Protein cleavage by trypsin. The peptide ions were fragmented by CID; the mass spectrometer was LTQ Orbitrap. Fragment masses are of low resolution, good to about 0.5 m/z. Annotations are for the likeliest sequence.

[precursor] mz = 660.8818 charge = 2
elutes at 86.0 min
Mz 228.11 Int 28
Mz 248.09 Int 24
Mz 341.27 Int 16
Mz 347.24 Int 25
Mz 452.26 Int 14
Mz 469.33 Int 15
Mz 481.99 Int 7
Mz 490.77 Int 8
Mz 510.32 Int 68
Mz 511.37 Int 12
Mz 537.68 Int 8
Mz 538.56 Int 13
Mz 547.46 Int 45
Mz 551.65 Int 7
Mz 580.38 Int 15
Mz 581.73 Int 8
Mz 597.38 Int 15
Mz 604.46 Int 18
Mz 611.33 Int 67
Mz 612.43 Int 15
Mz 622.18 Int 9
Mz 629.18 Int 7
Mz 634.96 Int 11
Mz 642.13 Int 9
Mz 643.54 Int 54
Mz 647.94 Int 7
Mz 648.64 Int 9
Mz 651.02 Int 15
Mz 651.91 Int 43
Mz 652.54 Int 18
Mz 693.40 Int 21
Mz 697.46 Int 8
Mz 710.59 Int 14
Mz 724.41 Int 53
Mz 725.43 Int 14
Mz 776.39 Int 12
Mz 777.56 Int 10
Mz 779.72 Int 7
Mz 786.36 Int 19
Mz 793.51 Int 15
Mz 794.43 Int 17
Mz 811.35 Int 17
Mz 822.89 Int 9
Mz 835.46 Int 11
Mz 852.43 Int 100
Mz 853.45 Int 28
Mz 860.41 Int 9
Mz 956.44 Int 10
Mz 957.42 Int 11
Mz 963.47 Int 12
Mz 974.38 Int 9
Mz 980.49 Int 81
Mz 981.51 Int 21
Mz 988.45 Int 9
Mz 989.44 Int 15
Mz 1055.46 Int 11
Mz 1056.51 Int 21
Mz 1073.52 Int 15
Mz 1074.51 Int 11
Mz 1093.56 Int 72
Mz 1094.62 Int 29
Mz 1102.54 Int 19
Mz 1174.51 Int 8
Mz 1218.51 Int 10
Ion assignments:
* 228.11 = b2
* 248.09 = y2
* 341.27 = b3
* 347.24 = y3
* 452.26 = b4-17
* 469.33 = b4
* 481.99 = y8-18^2
* 490.77 = y8^2
* 510.32 = y4
* 511.37 = y4 isotope
* 547.46 = y9^2
* 597.38 = b5
* 604.46 = y10^2
* 611.33 = y5
* 612.43 = y5 isotope
* 651.91 = prec-18^2
* 693.40 = b6-17
* 724.41 = y6
* 725.43 = y6 isotope
* 793.51 = b7-18
* 794.43 = b7-17
* 811.35 = b7
* 835.46 = y7-17
* 852.43 = y7
* 853.45 = y7 isotope
* 956.44 = b8-18
* 957.42 = b8-17
* 963.47 = y8-17
* 974.38 = b8
* 980.49 = y8
* 981.51 = y8 isotope
* 1055.46 = b9-18
* 1056.51 = b9-17
* 1073.52 = b9
* 1074.51 = b9 isotope
* 1093.56 = y9
* 1094.62 = y9 isotope
* 1174.51 = b10
Top candidate: LNLQQLTYVTK
Confidence: near certain
Not ruled out: -
PTMs: none
Molecular formula: C60H101N15O18
Calculated mass: 1319.7449 Da
Share of listed intensity explained: 75%
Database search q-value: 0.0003